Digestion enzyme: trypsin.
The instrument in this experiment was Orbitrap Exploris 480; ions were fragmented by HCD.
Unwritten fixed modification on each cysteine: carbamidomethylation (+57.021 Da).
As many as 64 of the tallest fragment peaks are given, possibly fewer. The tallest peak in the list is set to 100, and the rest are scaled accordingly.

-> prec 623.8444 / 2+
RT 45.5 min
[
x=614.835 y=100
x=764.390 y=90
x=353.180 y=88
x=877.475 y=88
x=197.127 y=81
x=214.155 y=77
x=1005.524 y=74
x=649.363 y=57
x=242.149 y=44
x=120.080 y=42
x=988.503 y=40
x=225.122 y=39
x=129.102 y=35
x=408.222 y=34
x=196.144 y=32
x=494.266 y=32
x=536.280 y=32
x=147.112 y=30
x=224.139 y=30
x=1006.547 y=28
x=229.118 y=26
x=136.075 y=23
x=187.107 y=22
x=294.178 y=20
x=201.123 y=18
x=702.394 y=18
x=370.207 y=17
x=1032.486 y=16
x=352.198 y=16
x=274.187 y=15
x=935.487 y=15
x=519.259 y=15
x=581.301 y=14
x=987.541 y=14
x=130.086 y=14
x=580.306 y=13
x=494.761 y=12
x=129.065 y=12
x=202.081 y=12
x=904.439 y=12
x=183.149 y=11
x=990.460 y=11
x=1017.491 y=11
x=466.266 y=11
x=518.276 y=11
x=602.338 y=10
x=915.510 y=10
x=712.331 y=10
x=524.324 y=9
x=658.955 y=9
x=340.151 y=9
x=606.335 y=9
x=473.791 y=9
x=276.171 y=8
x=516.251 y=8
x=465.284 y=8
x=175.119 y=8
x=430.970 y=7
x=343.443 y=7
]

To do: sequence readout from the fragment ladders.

The precursor is at m/z 623.8444, its charge is 2+, and its neutral mass is 1245.674 Da.

The y series goes from the C-terminus, and its starting value is water plus a proton (19.018):
y1 147.112: +128.094 = K
y2 294.178: +147.066 = F
y3 408.222: +114.044 = N
y4 536.280: +128.058 = Q
y5 649.363: +113.083 = L/I
y6 764.390: +115.027 = D
y7 877.475: +113.085 = L/I
y8 1005.524: +128.049 = Q
From the end of the y ladder to the whole peptide (MH+): 241.16 = maybe L/I + Q; order not shown

With a proton (1.007) as the starting point, the b ladder from the N-terminus reads:
b2 242.149: +241.142 = maybe L/I + Q; order not shown
b3 370.207: +128.058 = Q

The steps fix <241.142>QLDLQNFK, where a mass stands for residues that they leave open. Read L as L or I.

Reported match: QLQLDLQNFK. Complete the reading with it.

241.142 = QL (calculated 241.143)
Its calculated mass is 1245.672 Da, and the precursor gives 1245.674.

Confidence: near certain, 99%
Fragment assignments:
prec-H2O++: 614.835
y6: 764.390
b3-NH3: 353.180
y7: 877.475
a2: 214.155
y8: 1005.524
y5: 649.363
b2: 242.149
F immonium: 120.080
y8-NH3: 988.503
b2-NH3: 225.122
y1-H2O: 129.102
y3: 408.222
y8-H2O++: 494.266
y4: 536.280
y1: 147.112
b2-H2O: 224.139
int(LD): 229.118
y2: 294.178
int(LD-CO): 201.123
b3: 370.207
b3-H2O: 352.198
b8-H2O: 935.487
y4-NH3: 519.259
y1-NH3: 130.086
b5-H2O: 580.306
y8-NH3++: 494.761
b4-NH3: 466.266
y2-H2O: 276.171
b4-H2O: 465.284